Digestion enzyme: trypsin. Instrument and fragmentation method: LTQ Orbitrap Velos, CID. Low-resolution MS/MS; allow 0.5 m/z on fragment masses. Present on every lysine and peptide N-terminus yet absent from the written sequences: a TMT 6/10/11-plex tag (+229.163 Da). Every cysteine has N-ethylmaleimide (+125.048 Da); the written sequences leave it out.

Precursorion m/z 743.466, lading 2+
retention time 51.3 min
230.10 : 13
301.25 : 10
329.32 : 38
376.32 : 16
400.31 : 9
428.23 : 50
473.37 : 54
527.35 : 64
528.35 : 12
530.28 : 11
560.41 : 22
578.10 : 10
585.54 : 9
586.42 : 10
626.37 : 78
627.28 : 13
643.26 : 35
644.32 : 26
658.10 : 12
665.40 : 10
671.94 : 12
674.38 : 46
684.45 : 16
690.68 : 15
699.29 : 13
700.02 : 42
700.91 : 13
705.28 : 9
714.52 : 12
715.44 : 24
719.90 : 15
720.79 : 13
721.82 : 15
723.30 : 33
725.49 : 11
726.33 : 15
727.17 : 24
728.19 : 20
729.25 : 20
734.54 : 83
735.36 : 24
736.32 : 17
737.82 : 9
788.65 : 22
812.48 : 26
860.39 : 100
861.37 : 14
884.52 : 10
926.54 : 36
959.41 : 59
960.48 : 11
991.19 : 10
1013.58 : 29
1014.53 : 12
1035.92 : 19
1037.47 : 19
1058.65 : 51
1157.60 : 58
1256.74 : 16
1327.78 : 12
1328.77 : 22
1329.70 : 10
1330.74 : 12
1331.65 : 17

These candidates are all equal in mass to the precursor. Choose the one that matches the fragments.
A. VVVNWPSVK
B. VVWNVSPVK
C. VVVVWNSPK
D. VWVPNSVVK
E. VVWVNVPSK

Best fit: C

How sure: near certain, 99%
Identified fragments: [(860.39, "y(5)"), (734.54, "p-H2O^2+"), (626.37, "b(4)"), (527.35, "b(3)"), (959.41, "y(6)"), (1157.60, "y(8)"), (473.37, "y(2)"), (1058.65, "y(7)"), (428.23, "b(2)"), (674.38, "y(4)"), (329.32, "b(1)"), (926.54, "b(6)"), (1013.58, "b(7)"), (812.48, "b(5)"), (560.41, "y(3)"), (376.32, "y(1)"), (861.37, "y(5) iso1"), (627.28, "b(4) iso1"), (1014.53, "b(7) iso1"), (528.35, "b(3) iso1"), (960.48, "y(6) iso1"), (301.25, "a(1)"), (400.31, "a(2)")]